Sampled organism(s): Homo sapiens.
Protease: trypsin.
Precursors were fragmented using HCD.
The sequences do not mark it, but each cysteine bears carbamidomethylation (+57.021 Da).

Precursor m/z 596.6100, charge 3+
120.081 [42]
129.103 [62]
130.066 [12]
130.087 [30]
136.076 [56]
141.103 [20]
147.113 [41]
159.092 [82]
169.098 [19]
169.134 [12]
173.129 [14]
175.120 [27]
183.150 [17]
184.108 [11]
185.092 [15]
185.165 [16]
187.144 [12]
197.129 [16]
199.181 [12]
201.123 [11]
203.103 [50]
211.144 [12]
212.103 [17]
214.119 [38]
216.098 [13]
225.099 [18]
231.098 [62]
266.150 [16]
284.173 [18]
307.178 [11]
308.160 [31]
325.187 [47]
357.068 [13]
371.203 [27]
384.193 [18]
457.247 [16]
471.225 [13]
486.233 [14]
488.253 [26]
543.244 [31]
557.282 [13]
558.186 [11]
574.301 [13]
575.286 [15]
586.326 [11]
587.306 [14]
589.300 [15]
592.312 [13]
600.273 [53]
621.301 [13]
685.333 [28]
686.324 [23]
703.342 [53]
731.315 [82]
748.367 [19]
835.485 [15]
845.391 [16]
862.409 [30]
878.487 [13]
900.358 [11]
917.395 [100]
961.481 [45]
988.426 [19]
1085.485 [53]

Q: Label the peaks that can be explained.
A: 147.113 y1 +K, 284.173 y2 +H, 371.203 y3 +S, 486.233 y4 +D, 600.273 y5 +N, 731.315 y6 +M, 917.395 y7 +W, 988.426 y8 +A, 1085.485 y9 +P, 543.244 y9++, 212.103 b2 +NP, 325.187 b3 +I, 488.253 b4 +Y, 575.286 b5 +S, 703.342 b6 +Q, 129.103 y1-H2O, 130.087 y1-NH3, 900.358 y7-NH3, 307.178 b3-H2O, 308.160 b3-NH3, 471.225 b4-NH3, 557.282 b5-H2O, 685.333 b6-H2O, 686.324 b6-NH3, 184.108 a2, 141.103 int(PA-CO), 169.098 int(PA), 183.150 int(PI-CO), 211.144 int(PI), 216.098 int(SQ), 225.099 int(SH), 589.300 int(PIYSQ), 136.076 imm. Y, 159.092 imm. W

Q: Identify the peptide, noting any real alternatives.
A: NPIYSQPAWMNDSHK (prob. 0.99)

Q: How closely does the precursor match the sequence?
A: Calculated m/z 596.6105 implies an error of -0.9 ppm.